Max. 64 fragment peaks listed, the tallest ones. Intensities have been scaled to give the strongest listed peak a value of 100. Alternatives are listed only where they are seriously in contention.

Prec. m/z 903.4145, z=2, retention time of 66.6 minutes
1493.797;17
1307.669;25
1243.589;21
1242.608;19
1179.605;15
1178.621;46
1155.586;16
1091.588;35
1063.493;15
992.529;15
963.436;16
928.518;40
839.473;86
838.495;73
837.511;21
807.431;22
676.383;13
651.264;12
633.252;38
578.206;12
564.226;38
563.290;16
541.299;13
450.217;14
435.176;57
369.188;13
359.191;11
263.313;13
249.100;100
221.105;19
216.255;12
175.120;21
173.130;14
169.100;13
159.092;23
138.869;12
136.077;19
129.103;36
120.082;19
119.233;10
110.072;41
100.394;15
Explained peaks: 175.120: y1 +R; 450.217: y3 +M[Oxidation]Q; 676.383: y5 +LL; 807.431: y6 +M; 992.529: y8 +GQ; 1155.586: y9 +Y; 1242.608: y10 +S; 249.100: b2 +[Gln->pyro-Glu]-QH; 435.176: b3 +W; 564.226: b4 +E; 651.264: b5 +S; 928.518: y8-64; 633.252: b5-18; 221.105: a2; 110.072: imm H; 136.077: imm Y; 159.092: imm W
Rank 1: [Gln->pyro-Glu]-QHWESYGQMLLM[Oxidation]QR (0.99)
Elemental formula: C79H116N22O23S2
Theoretical neutral mass: 1804.8025 Da
Intensity explained: 47%
Backbone bonds with an ion: 9 of 13
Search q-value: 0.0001
From protein: Large ribosomal subunit protein mL38 (MRPL35, Q06678)
Location: 145-158
Species: Saccharomyces cerevisiae
Order not fixed by the main ion series: Q1-H2, G7-Q8, M12-Q13

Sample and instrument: This one is from Saccharomyces cerevisiae. Proteolysis was carried out with trypsin. Peptide fragmentation: HCD.